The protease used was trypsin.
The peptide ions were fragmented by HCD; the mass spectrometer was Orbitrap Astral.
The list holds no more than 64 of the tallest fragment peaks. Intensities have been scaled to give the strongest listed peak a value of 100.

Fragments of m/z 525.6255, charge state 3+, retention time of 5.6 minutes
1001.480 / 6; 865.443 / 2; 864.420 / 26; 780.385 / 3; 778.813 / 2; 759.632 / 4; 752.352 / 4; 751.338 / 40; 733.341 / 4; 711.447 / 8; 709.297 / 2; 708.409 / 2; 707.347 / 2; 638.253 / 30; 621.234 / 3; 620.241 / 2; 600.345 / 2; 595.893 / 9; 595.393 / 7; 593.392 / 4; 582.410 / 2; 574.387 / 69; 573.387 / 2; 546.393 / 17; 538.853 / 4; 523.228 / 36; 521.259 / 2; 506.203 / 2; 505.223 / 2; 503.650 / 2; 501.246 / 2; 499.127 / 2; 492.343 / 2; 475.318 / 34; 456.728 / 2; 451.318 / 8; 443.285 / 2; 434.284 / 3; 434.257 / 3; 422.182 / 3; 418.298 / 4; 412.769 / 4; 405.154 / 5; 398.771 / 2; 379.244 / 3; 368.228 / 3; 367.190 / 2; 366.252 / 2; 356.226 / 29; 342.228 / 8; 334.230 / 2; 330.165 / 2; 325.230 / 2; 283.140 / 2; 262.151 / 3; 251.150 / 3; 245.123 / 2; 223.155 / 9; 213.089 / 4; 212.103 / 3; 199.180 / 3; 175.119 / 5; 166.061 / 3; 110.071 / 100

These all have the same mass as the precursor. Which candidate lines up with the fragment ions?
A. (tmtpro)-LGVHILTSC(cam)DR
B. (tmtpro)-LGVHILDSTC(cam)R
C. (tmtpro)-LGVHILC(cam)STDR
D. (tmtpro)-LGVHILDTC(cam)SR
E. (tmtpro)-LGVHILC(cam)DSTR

(tmtpro)-LGVHILDTC(cam)SR (D). Series b and y, matched ions: 12 for A, 13 for B, 12 for C, 15 for D and 12 for E.

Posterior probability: 99%
Peaks accounted for: 175.119: y1, 262.151: y2, 422.182: y3, 523.228: y4, 638.253: y5, 751.338: y6, 864.420: y7, 1001.480: y8, 501.246: y8^2, 418.298: b1, 475.318: b2, 574.387: b3, 711.447: b4, 356.226: b4^2, 412.769: b5^2, 245.123: y2-17, 405.154: y3-17, 505.223: y4-18, 506.203: y4-17, 620.241: y5-18, 621.234: y5-17, 546.393: a3, 223.155: int(HI-28), 251.150: int(HI), 330.165: int(LDT), 110.071: immonium H